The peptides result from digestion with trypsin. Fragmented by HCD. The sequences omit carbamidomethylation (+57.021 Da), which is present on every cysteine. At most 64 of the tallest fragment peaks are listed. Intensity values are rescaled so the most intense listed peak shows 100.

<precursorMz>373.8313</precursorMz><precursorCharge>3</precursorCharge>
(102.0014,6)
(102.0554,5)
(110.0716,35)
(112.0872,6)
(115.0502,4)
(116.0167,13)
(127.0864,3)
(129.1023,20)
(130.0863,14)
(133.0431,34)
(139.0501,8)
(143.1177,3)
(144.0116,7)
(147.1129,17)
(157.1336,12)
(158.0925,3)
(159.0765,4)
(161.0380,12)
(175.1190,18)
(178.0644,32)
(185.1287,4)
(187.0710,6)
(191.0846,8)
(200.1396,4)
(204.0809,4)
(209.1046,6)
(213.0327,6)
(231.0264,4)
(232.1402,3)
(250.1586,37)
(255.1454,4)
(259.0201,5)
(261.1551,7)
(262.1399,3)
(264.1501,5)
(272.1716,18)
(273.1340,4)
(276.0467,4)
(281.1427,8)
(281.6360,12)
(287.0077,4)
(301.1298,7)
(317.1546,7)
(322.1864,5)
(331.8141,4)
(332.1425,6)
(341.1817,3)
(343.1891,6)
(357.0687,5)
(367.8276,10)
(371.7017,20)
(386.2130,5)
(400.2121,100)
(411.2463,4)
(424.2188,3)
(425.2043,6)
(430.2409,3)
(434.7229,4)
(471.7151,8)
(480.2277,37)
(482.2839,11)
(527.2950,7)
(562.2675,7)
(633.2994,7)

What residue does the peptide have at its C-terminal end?
R, that is, arginine.

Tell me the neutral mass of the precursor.
Computed: 1118.472 Da. Method: (m/z − 1.00728) × 3.

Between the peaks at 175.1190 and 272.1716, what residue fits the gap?
The residue matching the gap of 97.0526 is proline (P), residue mass 97.0528.

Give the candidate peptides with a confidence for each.
1. CCGGGEARPR (confident, 99%)

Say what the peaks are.
102.0554 imm(E), 112.0872 imm(R-NH3), 115.0502 internal GG, 133.0431 a1, 158.0925 y1-NH3, 159.0765 internal GE-CO, 175.1190 y1, 187.0710 internal GE, 250.1586 y4^2, 255.1454 y2-NH3, 272.1716 y2, 343.1891 y6^2, 367.8276 prec-H2O^3, 371.7017 y7^2, 400.2121 y8^2, 411.2463 y3-NH3, 471.7151 y9-NH3^2, 480.2277 y9^2, 482.2839 y4-NH3

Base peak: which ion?
m/z 400.2121 is y8^2: the last 8 residues (GGGEARPR), charge 2+.

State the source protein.
Probable phospholipid-transporting ATPase IIA (ATP9A, O75110), residues 30 to 39.

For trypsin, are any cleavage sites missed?
None present.